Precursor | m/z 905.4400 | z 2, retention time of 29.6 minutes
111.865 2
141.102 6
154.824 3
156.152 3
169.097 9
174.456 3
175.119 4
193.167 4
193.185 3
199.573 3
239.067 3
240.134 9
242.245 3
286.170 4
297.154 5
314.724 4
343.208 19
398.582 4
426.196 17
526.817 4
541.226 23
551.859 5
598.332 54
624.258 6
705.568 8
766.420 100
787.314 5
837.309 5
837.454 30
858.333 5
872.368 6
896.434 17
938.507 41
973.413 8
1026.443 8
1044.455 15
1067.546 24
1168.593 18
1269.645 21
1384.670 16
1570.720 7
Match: PAAGEDTTETAPAPGTPAR (99%)
Modifications: none; Monoisotopic mass: 1808.8541 Da; Matched intensity: 86%; Backbone bonds with an ion: 13 of 18; Protein: GAS2-like protein 1 (GAS2L1, Q99501); Residues: 178-196; Taxon: Homo sapiens
Explained peaks: a2 = 141.102, b2 = 169.097, y1 = 175.119, b3 = 240.134, b4 = 297.154, y3 = 343.208, b5 = 426.196, b6 = 541.226, y6 = 598.332, b7-H2O = 624.258, y8 = 766.420, y9 = 837.454, b9 = 872.368, p-H2O++ = 896.434, y10 = 938.507, b10 = 973.413, b11-H2O = 1026.443, b11 = 1044.455, y11 = 1067.546, y12 = 1168.593, y13 = 1269.645, y14 = 1384.670, y16 = 1570.720

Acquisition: The material is from Homo sapiens. Tandem mass spectra were obtained by HCD.